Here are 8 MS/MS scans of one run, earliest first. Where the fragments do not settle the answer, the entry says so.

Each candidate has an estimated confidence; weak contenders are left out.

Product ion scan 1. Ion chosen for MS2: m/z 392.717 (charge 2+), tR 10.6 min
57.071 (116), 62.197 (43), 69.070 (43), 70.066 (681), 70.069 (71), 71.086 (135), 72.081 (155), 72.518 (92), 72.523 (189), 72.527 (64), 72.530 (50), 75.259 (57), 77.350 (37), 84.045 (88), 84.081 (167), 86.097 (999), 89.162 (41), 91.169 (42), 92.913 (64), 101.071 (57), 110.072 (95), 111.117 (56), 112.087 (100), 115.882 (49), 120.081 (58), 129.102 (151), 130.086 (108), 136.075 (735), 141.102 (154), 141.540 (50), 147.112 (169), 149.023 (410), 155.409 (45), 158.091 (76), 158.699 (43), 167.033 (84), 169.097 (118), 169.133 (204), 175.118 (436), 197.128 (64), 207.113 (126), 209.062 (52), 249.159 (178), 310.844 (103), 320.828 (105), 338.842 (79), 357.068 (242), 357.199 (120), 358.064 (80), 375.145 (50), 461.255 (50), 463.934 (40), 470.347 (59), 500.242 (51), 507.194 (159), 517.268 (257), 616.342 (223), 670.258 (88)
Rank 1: APVNVER
Posterior probability: 98%
Assignments:
57.071 116 ?
62.197 43 ?
69.070 43 ?
70.066 681 immonium P
70.069 71 ?
71.086 135 ?
72.081 155 immonium V
72.518 92 ?
72.523 189 ?
72.527 64 ?
72.530 50 ?
75.259 57 ?
77.350 37 ?
84.045 88 immonium E-H2O
84.081 167 ?
86.097 999 ?
89.162 41 ?
91.169 42 ?
92.913 64 ?
101.071 57 ?
110.072 95 ?
111.117 56 ?
112.087 100 immonium R-NH3
115.882 49 ?
120.081 58 ?
129.102 151 ?
130.086 108 ?
136.075 735 ?
141.102 154 a2
141.540 50 ?
147.112 169 ?
149.023 410 ?
155.409 45 ?
158.091 76 y1-NH3
158.699 43 ?
167.033 84 ?
169.097 118 b2
169.133 204 ?
175.118 436 y1
197.128 64 ?
207.113 126 ?
209.062 52 ?
249.159 178 ?
310.844 103 ?
320.828 105 ?
338.842 79 ?
357.068 242 ?
357.199 120 y6++
358.064 80 ?
375.145 50 ?
461.255 50 ?
463.934 40 ?
470.347 59 ?
500.242 51 y4-NH3
507.194 159 ?
517.268 257 y4
616.342 223 y5
670.258 88 ?

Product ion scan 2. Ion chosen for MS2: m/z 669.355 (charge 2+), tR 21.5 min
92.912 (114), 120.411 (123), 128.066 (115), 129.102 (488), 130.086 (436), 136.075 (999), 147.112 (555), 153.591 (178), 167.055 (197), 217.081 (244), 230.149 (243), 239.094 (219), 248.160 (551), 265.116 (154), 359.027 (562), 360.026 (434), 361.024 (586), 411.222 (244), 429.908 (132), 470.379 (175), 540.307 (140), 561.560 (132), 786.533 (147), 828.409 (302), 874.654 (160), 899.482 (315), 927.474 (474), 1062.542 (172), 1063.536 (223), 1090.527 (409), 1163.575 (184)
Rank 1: SELRPTGSVYTK
Posterior probability: 90%
Assignments:
92.912 114 ?
120.411 123 ?
128.066 115 ?
129.102 488 y1-H2O
130.086 436 y1-NH3
136.075 999 immonium Y
147.112 555 y1
153.591 178 ?
167.055 197 ?
217.081 244 b2
230.149 243 y2-H2O
239.094 219 ?
248.160 551 y2
265.116 154 internal YT
359.027 562 ?
360.026 434 ?
361.024 586 ?
411.222 244 y3
429.908 132 ?
470.379 175 ?
540.307 140 ?
561.560 132 ?
786.533 147 ?
828.409 302 b8
874.654 160 ?
899.482 315 ?
927.474 474 b9
1062.542 172 ?
1063.536 223 ?
1090.527 409 ?
1163.575 184 ?

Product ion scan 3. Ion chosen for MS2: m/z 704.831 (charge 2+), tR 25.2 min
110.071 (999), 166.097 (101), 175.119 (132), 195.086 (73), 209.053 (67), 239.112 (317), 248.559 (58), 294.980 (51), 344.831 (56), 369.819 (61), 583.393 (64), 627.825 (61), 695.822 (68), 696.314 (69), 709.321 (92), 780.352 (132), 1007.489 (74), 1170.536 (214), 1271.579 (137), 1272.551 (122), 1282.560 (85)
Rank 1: HTYNLAYQNER
Posterior probability: 99%
Assignments:
110.071 999 immonium H
166.097 101 ?
175.119 132 y1
195.086 73 ?
209.053 67 ?
239.112 317 b2
248.559 58 ?
294.980 51 ?
344.831 56 ?
369.819 61 ?
583.393 64 ?
627.825 61 ?
695.822 68 p-H2O++
696.314 69 p-NH3++
709.321 92 y5
780.352 132 y6
1007.489 74 y8
1170.536 214 y9
1271.579 137 y10
1272.551 122 ?
1282.560 85 ?

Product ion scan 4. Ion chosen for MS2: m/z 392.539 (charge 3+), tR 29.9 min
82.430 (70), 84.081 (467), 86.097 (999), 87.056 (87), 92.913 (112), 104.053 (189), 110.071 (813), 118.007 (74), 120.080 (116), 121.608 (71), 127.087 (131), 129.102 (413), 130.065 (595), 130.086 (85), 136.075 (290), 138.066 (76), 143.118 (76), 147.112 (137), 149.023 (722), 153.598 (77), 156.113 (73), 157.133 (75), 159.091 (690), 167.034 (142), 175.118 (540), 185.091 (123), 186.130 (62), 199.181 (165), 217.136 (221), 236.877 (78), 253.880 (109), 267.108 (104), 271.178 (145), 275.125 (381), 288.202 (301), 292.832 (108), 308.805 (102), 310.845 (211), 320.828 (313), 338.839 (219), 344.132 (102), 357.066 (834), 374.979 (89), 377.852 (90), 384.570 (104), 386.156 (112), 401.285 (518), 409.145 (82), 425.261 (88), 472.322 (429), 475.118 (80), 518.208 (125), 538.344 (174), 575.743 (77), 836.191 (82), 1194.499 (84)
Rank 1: HHENWALIR
Posterior probability: 99%
Assignments:
82.430 70 ?
84.081 467 ?
86.097 999 immonium L/I
87.056 87 immonium N
92.913 112 ?
104.053 189 ?
110.071 813 immonium H
118.007 74 ?
120.080 116 ?
121.608 71 ?
127.087 131 ?
129.102 413 ?
130.065 595 ?
130.086 85 ?
136.075 290 ?
138.066 76 b2++
143.118 76 ?
147.112 137 ?
149.023 722 ?
153.598 77 ?
156.113 73 ?
157.133 75 ?
159.091 690 immonium W
167.034 142 ?
175.118 540 y1
185.091 123 ?
186.130 62 ?
199.181 165 ?
217.136 221 ?
236.877 78 ?
253.880 109 ?
267.108 104 internal HE
271.178 145 y2-NH3
275.125 381 b2
288.202 301 y2
292.832 108 ?
308.805 102 ?
310.845 211 ?
320.828 313 ?
338.839 219 ?
344.132 102 b5-NH3++
357.066 834 ?
374.979 89 ?
377.852 90 ?
384.570 104 ?
386.156 112 b3-H2O
401.285 518 y3
409.145 82 ?
425.261 88 ?
472.322 429 y4
475.118 80 ?
518.208 125 b4
538.344 174 ?
575.743 77 ?
836.191 82 ?
1194.499 84 ?

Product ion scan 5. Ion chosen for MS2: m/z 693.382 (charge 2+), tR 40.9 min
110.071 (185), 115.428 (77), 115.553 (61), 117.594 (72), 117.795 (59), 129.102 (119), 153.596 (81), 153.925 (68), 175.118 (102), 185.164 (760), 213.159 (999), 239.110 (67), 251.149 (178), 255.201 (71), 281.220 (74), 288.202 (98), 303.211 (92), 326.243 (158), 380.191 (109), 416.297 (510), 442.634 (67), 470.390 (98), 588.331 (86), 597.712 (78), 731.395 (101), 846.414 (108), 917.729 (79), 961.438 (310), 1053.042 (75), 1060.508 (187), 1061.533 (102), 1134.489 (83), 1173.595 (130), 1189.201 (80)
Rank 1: VLIVDDEADIRK
Posterior probability: 90%
Assignments:
110.071 185 ?
115.428 77 ?
115.553 61 ?
117.594 72 ?
117.795 59 ?
129.102 119 y1-H2O
153.596 81 ?
153.925 68 ?
175.118 102 ?
185.164 760 a2
213.159 999 b2
239.110 67 ?
251.149 178 ?
255.201 71 ?
281.220 74 ?
288.202 98 ?
303.211 92 y2
326.243 158 b3
380.191 109 ?
416.297 510 y3
442.634 67 ?
470.390 98 ?
588.331 86 ?
597.712 78 ?
731.395 101 y6
846.414 108 y7
917.729 79 ?
961.438 310 y8
1053.042 75 ?
1060.508 187 y9
1061.533 102 ?
1134.489 83 ?
1173.595 130 y10
1189.201 80 ?

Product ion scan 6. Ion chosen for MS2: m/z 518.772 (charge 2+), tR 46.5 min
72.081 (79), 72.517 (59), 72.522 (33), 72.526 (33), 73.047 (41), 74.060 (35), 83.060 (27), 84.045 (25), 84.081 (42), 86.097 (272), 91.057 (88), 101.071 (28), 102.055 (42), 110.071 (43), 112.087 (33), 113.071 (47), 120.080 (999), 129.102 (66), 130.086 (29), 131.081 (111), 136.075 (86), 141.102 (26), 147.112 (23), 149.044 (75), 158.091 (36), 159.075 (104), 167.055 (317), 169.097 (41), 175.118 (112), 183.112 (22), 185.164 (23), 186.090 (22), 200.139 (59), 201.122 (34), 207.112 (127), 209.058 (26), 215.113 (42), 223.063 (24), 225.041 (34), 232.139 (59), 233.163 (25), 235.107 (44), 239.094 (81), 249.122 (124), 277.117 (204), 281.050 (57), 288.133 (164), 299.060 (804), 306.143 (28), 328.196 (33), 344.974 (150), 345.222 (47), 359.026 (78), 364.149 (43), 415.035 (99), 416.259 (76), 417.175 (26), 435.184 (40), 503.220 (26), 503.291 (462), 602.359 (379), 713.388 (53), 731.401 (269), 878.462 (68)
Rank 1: ASFEVSALGR
Posterior probability: 99%
Assignments:
72.081 79 immonium V
72.517 59 ?
72.522 33 ?
72.526 33 ?
73.047 41 ?
74.060 35 ?
83.060 27 ?
84.045 25 immonium E-H2O
84.081 42 ?
86.097 272 immonium L/I
91.057 88 ?
101.071 28 ?
102.055 42 immonium E
110.071 43 ?
112.087 33 immonium R-NH3
113.071 47 ?
120.080 999 immonium F
129.102 66 ?
130.086 29 ?
131.081 111 a2
136.075 86 ?
141.102 26 ?
147.112 23 ?
149.044 75 ?
158.091 36 y1-NH3
159.075 104 b2
167.055 317 ?
169.097 41 ?
175.118 112 y1
183.112 22 ?
185.164 23 ?
186.090 22 ?
200.139 59 ?
201.122 34 ?
207.112 127 internal SF-CO
209.058 26 ?
215.113 42 y2-NH3
223.063 24 ?
225.041 34 ?
232.139 59 y2
233.163 25 ?
235.107 44 internal SF
239.094 81 ?
249.122 124 internal FE-CO
277.117 204 internal FE
281.050 57 ?
288.133 164 b3-H2O
299.060 804 ?
306.143 28 b3
328.196 33 y3-NH3
344.974 150 ?
345.222 47 y3
359.026 78 ?
364.149 43 internal SFE
415.035 99 ?
416.259 76 y4
417.175 26 b4-H2O
435.184 40 b4
503.220 26 ?
503.291 462 y5
602.359 379 y6
713.388 53 y7-H2O
731.401 269 y7
878.462 68 y8

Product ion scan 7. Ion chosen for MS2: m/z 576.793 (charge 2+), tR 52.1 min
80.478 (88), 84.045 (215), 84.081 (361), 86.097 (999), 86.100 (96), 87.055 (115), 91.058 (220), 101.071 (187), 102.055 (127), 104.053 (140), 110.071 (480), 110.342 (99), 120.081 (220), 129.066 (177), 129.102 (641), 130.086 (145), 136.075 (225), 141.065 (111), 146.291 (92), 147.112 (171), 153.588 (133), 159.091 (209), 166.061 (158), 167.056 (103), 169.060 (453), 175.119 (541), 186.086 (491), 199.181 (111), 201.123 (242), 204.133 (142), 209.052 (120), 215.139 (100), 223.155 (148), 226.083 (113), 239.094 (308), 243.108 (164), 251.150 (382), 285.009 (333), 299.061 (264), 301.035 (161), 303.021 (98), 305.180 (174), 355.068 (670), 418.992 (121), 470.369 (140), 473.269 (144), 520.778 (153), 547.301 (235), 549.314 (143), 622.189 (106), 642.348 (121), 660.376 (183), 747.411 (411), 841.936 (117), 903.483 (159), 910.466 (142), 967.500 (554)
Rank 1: GQGYSLMQLR
Posterior probability: 99%
Assignments:
80.478 88 ?
84.045 215 immonium Q-NH3
84.081 361 ?
86.097 999 immonium L/I
86.100 96 ?
87.055 115 ?
91.058 220 ?
101.071 187 immonium Q
102.055 127 ?
104.053 140 immonium M
110.071 480 ?
110.342 99 ?
120.081 220 ?
129.066 177 ?
129.102 641 ?
130.086 145 ?
136.075 225 immonium Y
141.065 111 ?
146.291 92 ?
147.112 171 ?
153.588 133 ?
159.091 209 ?
166.061 158 ?
167.056 103 ?
169.060 453 b2-NH3
175.119 541 y1
186.086 491 b2
199.181 111 ?
201.123 242 ?
204.133 142 ?
209.052 120 ?
215.139 100 ?
223.155 148 ?
226.083 113 b3-NH3
239.094 308 ?
243.108 164 b3
251.150 382 ?
285.009 333 ?
299.061 264 ?
301.035 161 ?
303.021 98 ?
305.180 174 ?
355.068 670 ?
418.992 121 ?
470.369 140 ?
473.269 144 ?
520.778 153 ?
547.301 235 y4
549.314 143 ?
622.189 106 ?
642.348 121 ?
660.376 183 y5
747.411 411 y6
841.936 117 ?
903.483 159 ?
910.466 142 y7
967.500 554 y8

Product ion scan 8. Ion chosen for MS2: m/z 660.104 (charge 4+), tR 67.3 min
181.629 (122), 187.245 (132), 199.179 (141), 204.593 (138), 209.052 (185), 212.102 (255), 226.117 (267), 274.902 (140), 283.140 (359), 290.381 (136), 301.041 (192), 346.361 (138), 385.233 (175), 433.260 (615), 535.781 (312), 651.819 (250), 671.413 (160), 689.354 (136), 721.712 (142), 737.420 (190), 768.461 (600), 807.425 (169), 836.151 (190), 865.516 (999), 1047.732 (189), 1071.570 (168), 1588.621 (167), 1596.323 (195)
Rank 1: MLGLHGHQLTMTPQGAVPPTGPLGVK
Posterior probability: 60%
Other contenders: something else (40%)
Assignments:
181.629 122 ?
187.245 132 ?
199.179 141 ?
204.593 138 ?
209.052 185 ?
212.102 255 ?
226.117 267 internal PQ
274.902 140 ?
283.140 359 internal PQG
290.381 136 ?
301.041 192 ?
346.361 138 ?
385.233 175 ?
433.260 615 y9++
535.781 312 b10-H2O++
651.819 250 b12-H2O++
671.413 160 y7
689.354 136 ?
721.712 142 ?
737.420 190 ?
768.461 600 y8
807.425 169 ?
836.151 190 ?
865.516 999 y9
1047.732 189 ?
1071.570 168 ?
1588.621 167 ?
1596.323 195 ?

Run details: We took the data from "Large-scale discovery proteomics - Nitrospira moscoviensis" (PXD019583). Biological source: Nitrospira moscoviensis. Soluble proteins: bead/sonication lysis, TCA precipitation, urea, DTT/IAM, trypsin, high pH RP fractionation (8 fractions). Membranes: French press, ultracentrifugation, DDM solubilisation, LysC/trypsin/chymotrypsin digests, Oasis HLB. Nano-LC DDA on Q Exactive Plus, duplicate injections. Experimental condition: run type: fraction series; strain: M-1; genome: NZ_CP011801.1; material: cells; medium: NOB mineral salts medium with nitrite; setting: membrane bioreactor, steady state; extract: soluble protein fraction, high pH reversed-phase fractionated; fraction: high pH fraction 8. Enzyme: trypsin.